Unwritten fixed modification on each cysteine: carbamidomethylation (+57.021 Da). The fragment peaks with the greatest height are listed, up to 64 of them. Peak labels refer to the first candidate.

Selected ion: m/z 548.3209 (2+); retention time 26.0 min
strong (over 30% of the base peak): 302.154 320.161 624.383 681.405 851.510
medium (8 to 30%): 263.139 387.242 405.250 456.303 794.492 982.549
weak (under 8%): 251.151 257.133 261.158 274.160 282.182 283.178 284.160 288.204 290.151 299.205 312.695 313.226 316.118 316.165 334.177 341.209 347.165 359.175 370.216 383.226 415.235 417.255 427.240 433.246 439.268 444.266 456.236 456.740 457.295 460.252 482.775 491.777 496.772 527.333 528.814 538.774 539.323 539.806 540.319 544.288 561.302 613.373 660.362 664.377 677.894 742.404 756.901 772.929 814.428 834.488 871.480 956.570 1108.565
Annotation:
288.204  y2 +IR
527.333  y5 +APA
624.383  y6 +P
312.695  y6++
681.405  y7 +G
341.209  y7++
794.492  y8 +I
851.510  y9 +G
982.549  y10 +M
491.777  y10++
302.154  b3 +IMG
415.235  b4 +I
439.268  y4-NH3
664.377  y7-NH3
834.488  y9-NH3
274.160  a3
387.242  a4
539.323  p-H2O++
539.806  p-NH3++
282.182  int PAI
359.175  int MGIG
Possible sequences:
#1 IMGIGPAPAIR (0.99)
Formula: C49H86N14O12S; Calculated monoisotopic mass: 1094.6270 Da; Organism: Myxococcus xanthus

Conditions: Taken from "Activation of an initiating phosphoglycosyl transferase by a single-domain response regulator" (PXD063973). The sample material stems from Myxococcus xanthus DK 1622. Recorded for this sample: strain: DK1622 background; material: cells. The protease used was trypsin. Tandem mass spectra were obtained on Orbitrap Exploris 480 by means of HCD fragmentation.